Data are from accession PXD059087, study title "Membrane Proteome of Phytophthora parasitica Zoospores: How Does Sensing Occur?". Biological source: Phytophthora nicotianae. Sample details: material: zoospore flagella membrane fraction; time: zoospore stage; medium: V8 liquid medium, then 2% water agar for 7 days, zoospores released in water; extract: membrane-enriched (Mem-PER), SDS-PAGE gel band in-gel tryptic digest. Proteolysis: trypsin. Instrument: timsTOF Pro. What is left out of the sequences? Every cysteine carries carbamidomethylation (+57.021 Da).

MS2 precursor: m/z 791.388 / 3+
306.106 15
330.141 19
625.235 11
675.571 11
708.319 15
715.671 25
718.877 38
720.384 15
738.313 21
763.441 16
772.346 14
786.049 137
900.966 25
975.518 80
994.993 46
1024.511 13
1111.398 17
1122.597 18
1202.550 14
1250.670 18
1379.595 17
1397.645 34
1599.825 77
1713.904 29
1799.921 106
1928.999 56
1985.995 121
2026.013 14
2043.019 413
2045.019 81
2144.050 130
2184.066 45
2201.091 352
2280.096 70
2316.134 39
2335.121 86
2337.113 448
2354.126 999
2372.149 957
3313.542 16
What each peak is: {"y6": 763.44, "y8 +PD": 975.52, "y9 +F": 1122.60, "y10 +K": 1250.67, "y12^2 +GE": 718.88, "y13 +Y": 1599.83, "y15 +SI": 1799.92, "y16 +E": 1929.00, "y17 +G": 1986.00, "y18 +G": 2043.02, "y19 +T": 2144.05, "y20 +G": 2201.09, "b4": 330.14, "b14": 1397.65, "y18-NH3": 2026.01, "y20-NH3": 2184.07, "precursor": 2372.15}
Interpretation: GNGTGGESIYGEKFPDENFLLK
Probability: 0.99
Next best: none close
PTMs: none | Formula: C106H158N26O36 | Matched intensity: 54% | Cleavages seen: 12 of 21 | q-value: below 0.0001 | Observed mass: 2371.142 Da | Residues whose order the peaks leave open: G1-N2, S8-I9, G11-E12, P15-D16, E17-K22